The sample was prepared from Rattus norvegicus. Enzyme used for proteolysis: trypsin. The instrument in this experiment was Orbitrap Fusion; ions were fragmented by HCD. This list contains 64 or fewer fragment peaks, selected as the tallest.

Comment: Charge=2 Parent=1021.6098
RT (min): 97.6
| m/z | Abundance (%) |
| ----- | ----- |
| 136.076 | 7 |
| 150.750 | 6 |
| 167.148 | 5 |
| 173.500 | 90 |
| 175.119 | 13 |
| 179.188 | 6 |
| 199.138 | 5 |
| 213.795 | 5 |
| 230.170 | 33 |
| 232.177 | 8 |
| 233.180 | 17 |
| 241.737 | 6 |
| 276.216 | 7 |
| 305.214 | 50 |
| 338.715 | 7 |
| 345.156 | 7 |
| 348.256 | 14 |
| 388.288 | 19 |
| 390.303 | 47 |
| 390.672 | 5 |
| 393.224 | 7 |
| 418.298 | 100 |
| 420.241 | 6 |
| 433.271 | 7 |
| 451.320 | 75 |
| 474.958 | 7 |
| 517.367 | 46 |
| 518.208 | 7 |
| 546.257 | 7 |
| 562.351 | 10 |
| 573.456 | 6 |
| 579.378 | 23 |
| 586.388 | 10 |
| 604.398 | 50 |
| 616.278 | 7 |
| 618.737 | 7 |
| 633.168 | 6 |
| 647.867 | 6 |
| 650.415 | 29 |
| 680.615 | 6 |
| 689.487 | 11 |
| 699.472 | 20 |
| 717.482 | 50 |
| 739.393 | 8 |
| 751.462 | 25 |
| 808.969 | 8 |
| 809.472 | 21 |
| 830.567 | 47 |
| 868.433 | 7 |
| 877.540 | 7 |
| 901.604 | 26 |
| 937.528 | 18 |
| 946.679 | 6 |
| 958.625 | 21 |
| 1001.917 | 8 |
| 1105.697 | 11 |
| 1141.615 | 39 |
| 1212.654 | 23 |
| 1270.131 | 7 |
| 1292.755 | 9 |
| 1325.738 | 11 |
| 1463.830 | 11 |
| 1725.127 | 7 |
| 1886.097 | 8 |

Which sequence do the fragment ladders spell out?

Since the precursor at m/z 1021.6098 has charge 2+, its neutral mass is 2041.205 Da.

Reading the y ions from the C-terminus, with water plus a proton (19.018) as the start:
y1 451.320: +432.302 = K(+304.21)
y2 579.378: +128.058 = Q
y3 650.415: +71.037 = A
y4 751.462: +101.047 = T
y? 937.528: +186.066 = maybe W, or A + D, or E + G; order not shown
y? 1141.615: +204.087 = maybe F + G; order not shown
y? 1212.654: +71.039 = A
y? 1325.738: +113.084 = L/I
Taking the last y ion from MH+ leaves 716.47 = a stretch that the mass alone does not identify

Beginning at a proton (1.007), read the b ions from the N-terminus:
b1 418.298: +417.291 = L/I with the terminal +304.21
b2 517.367: +99.069 = V
b3 604.398: +87.031 = S
b4 717.482: +113.084 = L/I
b5 830.567: +113.085 = L/I
b6 901.604: +71.037 = A
b7 958.625: +57.021 = G
b8 1105.697: +147.072 = F
b? 1463.830: +358.133 = a stretch that the mass alone does not identify
Whole peptide (MH+, less water) minus the last b ion: 560.37 = maybe K(+304.21) + Q; order not shown

Partial sequence: (tmtpro)-LVSLLAGF{186.066}TAQK(tmtpro). L is written for L/I.

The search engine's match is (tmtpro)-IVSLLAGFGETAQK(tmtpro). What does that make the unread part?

186.066 Da is GE, whose residues add up to 186.064.
Peptide mass: 2041.207 Da (calculated).

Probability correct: 0.99
Fragment matches:
  305.214 tag ion
  390.303 a1
  418.298 b1
  451.320 y1
  517.367 b2
  562.351 y2-NH3
  579.378 y2
  586.388 b3-H2O
  604.398 b3
  650.415 y3
  689.487 a4
  699.472 b4-H2O
  717.482 b4
  751.462 y4
  830.567 b5
  901.604 b6
  937.528 y6
  958.625 b7
  1105.697 b8
  1141.615 y8
  1212.654 y9
  1325.738 y10
  1463.830 b12